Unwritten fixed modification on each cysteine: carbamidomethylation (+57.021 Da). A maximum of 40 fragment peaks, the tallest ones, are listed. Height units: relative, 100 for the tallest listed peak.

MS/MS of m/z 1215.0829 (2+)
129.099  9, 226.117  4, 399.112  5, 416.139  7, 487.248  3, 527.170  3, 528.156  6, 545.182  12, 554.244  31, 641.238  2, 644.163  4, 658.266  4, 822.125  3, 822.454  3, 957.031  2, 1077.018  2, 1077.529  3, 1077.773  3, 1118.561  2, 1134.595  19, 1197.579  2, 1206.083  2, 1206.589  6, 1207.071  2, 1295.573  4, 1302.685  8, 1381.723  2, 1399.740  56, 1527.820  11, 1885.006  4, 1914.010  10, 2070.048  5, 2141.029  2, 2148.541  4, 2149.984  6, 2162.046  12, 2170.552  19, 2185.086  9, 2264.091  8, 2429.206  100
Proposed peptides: {"(ac)-SDNGELEDKPPAPPVRMSSTIF": "strong"}
Modified residues: acetylation on the N-terminus | Molecular formula: C105H165N27O37S | Mass error: -2.8 ppm | Protein match: Serine/threonine-protein kinase PAK 2 (Pak2, Q8CIN4) | Protein positions: 2-23
Labelled peaks: [(399.11, "b4-NH3"), (416.14, "b4"), (527.17, "b5-H2O"), (528.16, "b5-NH3"), (545.18, "b5"), (641.24, "b6-NH3"), (658.27, "b6"), (1134.60, "y10"), (1206.08, "p-H2O^2+"), (1206.59, "p-H2O^2+ 13C"), (1295.57, "b12"), (1302.69, "y12"), (1381.72, "y13-H2O"), (1399.74, "y13"), (1527.82, "y14"), (2185.09, "y20"), (2264.09, "b21")]

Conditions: Organism: Mus musculus. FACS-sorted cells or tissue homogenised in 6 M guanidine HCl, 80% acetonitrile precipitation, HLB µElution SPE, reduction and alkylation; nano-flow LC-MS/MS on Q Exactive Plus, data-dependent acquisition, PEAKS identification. Peptides analyzed as is, no protease digest.